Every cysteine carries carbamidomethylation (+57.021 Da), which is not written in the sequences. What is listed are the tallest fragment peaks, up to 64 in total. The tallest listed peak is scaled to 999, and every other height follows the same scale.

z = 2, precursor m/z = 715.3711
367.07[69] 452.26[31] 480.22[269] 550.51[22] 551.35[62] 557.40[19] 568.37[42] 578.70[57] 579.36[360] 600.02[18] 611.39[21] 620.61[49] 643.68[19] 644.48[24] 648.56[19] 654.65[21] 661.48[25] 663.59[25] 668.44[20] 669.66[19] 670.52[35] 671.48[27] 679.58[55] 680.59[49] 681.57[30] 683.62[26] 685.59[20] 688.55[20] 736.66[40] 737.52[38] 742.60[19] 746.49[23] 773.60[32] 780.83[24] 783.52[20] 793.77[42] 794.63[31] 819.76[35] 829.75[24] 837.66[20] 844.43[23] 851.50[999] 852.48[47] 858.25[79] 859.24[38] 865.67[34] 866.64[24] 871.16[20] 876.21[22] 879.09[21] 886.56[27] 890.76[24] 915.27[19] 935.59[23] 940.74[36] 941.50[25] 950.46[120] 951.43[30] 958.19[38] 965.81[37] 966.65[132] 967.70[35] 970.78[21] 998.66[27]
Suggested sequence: [Gln->pyro-Glu]-QPSALVPSVTEYR
Assignment confidence: 0.90
Could also be: none found
Mods: cyclisation to pyroglutamate on the N-terminus
Chemical formula: C64H100N16O21
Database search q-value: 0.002
Source protein: Myb-related protein B (MYBL2, P10244)
Organism: Homo sapiens
Measured neutral mass: 1428.728 Da
Residues whose order the peaks leave open: Q1-A4, P7-V9, T10-R13
Labelled peaks: {"568.37": "y4", "851.50": "y7", "950.46": "y8", "367.07": "b4", "480.22": "b5", "579.36": "b6", "844.43": "b9-18", "452.26": "a5", "852.48": "y7 iso1", "951.43": "y8 iso1"}

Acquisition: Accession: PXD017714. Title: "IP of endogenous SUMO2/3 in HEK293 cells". This one is from Homo sapiens. The sample: strain: HEK293 Flp-In T-REx; material: cells; genotype: tetracycline-inducible BirA*-glucocorticoid receptor (wild type GR); treatment: vehicle (ethanol); time: 2 h; temperature: 37 °C (no heat shock); extract: SUMO2/3 immunoprecipitation. Digestion: trypsin. The mass spectrometer used was LTQ Orbitrap Elite, with CID as the fragmentation method. Fragment masses are of low resolution, good to about 0.5 m/z.